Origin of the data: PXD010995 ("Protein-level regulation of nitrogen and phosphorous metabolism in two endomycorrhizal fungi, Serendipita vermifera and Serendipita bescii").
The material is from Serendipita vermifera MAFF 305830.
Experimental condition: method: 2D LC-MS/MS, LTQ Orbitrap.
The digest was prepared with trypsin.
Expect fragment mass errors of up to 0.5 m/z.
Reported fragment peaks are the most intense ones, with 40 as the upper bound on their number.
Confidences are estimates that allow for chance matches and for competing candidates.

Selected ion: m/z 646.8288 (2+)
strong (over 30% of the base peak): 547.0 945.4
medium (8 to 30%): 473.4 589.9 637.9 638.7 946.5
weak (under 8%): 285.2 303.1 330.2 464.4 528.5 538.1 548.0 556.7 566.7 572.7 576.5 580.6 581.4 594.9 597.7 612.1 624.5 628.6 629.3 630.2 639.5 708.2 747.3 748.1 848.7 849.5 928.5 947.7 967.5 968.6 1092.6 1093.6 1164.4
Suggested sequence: VTFPTGNSVQDK
Certainty: 0.99
PTMs: none; Intensity explained: 68%; Bond coverage: 3 of 11; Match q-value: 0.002; Protein's organism: Serendipita vermifera; Precursor neutral mass: 1291.643 Da
What each peak is:
747.3	y7
945.4	y9
473.4	y9^2
1092.6	y10
547.0	y10^2
928.5	y9-17
330.2	b3-18
637.9	parent-18^2
946.5	y9 M+1